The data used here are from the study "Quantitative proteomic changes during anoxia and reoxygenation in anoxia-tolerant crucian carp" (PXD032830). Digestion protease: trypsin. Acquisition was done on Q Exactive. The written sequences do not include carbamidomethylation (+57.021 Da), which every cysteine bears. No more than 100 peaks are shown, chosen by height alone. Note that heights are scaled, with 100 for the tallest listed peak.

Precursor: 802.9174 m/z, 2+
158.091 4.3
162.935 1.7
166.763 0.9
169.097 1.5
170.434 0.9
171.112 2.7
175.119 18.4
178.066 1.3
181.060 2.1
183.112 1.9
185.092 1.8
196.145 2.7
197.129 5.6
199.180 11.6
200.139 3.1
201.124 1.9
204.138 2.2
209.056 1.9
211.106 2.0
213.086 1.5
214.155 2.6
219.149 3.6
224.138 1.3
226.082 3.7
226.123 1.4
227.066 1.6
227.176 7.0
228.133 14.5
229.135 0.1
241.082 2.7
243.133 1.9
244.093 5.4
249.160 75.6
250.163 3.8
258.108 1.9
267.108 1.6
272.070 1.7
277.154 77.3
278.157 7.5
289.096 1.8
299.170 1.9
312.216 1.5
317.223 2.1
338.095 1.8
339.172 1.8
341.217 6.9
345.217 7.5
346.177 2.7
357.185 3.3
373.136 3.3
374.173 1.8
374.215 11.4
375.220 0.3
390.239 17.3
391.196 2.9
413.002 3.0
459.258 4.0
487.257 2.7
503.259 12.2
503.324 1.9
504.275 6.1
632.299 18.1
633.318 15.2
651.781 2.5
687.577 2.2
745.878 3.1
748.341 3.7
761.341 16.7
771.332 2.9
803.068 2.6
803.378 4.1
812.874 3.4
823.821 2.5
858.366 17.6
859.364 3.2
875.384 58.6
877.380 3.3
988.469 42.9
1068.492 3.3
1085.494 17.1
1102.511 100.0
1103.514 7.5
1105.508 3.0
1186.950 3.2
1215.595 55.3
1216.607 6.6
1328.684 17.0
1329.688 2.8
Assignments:
  158.09 y_1-17
  175.12 y_1
  199.18 int(LL-28)
  200.14 int(IN-28)
  226.08 int(NE-18)
  227.18 int(LL)
  228.13 int(IN)
  229.14 int(IN) isotope
  244.09 int(NE)
  249.16 a_2
  250.16 a_2 isotope
  258.11 int(EQ)
  277.15 b_2
  278.16 b_2 isotope
  341.22 int(LIN)
  357.19 y_3-17
  373.14 int(NEE)
  374.22 y_3
  375.22 y_3 isotope
  390.24 b_3
  503.26 y_4
  503.32 b_4
  632.30 y_5
  761.34 y_6
  858.37 y_7-17
  859.36 y_7-17 isotope
  875.38 y_7
  988.47 y_8
  1085.49 y_9-17
  1102.51 y_9
  1103.51 y_9 isotope
  1215.60 y_10
  1216.61 y_10 isotope
  1328.68 y_11
  1329.69 y_11 isotope
Potential peptides:
1. YLLINLNEEEQAR [almost certain]
Modifications: none
Calculated monoisotopic mass: 1603.8206 Da
Mass error: -0.2 ppm
Matched intensity: 82%
Cleavages seen: 10 of 12
Residues whose order the peaks leave open: Y1-L2, Q11-A12